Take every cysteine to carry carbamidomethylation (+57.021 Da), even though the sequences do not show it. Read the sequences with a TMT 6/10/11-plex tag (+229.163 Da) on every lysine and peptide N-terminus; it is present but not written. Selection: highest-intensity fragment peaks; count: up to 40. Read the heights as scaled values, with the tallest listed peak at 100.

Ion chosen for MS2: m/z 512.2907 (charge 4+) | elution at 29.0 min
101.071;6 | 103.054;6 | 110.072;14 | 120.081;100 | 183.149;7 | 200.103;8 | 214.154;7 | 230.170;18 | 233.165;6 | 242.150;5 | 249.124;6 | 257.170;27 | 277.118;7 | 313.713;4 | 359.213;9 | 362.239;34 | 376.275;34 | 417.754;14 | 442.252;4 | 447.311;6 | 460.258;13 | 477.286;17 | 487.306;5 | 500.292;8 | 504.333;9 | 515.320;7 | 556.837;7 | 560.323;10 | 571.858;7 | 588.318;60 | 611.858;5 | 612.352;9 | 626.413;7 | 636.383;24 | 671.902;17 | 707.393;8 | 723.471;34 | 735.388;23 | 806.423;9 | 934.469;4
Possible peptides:
- ETQFAQIFEPLHK	99%
Modifications: only the fixed ones; Elemental formula: C90[13C]8H150N20[15N]2O25; Mass error: -0.7 ppm; Share of listed intensity explained: 82%; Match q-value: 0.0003; From protein: Sister chromatid cohesion protein PDS5 homolog B (PDS5B, Q5F3U9); Location: 741-753
Assignments: immonium F 120.081, b3 588.318, y1 376.275, y4 723.471, y4²⁺ 362.239, y2²⁺ 257.170, b4 735.388, intact tag 230.170, immonium H 110.072, y5-H2O²⁺ 417.754, b2 460.258, a3 560.323, b1 359.213, b5 806.423, y8-NH3²⁺ 612.352, int. AQ 200.103, y6²⁺ 500.292, a4 707.393, y7²⁺ 556.837, int. FE 277.118, y3 626.413, int. QI-CO 214.154, int. FE-CO 249.124, immonium Q 101.071, int. QI 242.150, y8-H2O²⁺ 611.858, b2-H2O 442.252, b6 934.469, y3²⁺ 313.713

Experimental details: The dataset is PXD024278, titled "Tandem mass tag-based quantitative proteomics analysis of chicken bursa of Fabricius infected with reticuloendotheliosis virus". The sample originates from Gallus gallus. Sample details: strain: specific-pathogen-free chicken; material: bursa of Fabricius; fraction: 5. The protease here was trypsin. Mass spectrometer: Q Exactive Plus. Fragmentation method: HCD.